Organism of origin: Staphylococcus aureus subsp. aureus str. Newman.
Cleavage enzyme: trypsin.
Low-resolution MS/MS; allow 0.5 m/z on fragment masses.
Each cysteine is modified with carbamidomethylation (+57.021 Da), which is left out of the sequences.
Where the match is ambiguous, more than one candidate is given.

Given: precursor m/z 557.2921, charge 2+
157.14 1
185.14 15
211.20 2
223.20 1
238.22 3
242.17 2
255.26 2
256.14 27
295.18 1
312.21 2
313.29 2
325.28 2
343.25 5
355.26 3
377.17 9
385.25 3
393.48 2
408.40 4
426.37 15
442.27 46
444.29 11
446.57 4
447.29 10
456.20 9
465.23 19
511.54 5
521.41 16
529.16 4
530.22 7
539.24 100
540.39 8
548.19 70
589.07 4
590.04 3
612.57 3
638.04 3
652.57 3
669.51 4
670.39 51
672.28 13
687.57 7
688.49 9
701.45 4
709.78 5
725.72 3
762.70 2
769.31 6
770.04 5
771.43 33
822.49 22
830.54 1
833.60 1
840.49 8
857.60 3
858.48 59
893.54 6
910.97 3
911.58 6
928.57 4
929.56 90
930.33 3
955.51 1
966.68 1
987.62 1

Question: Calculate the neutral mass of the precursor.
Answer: Computed: 1112.570 Da. Method: (m/z − 1.00728) × 2.

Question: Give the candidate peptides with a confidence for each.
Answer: AIASTIDGEAR(+10)
Chance of being right: 0.99

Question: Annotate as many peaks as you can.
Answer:
a2 157.14
y1 or b2 185.14
y2 or b3 256.14
b4-H2O 325.28
b4 343.25
y7-H2O++ 377.17
y3 385.25
b5-H2O 426.37
y4 442.27
b5 444.29
y9++ 465.23
parent-H2O++ 548.19
y6 670.39
b7 672.28
a8 701.45
y7 771.43
y8 858.48
y9 929.56

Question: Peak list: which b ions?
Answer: b4, b5 and b7.

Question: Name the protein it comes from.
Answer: Phosphoribosylformylglycinamidine synthase subunit PurL (purL, A6QFS7), residues 452 to 462.

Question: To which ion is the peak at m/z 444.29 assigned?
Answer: m/z 444.29 is labelled b5, which refers to the first 5 residues (AIAST), charge 1+.

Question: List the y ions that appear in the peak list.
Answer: y3, y4, y6, y7, y8 and y9.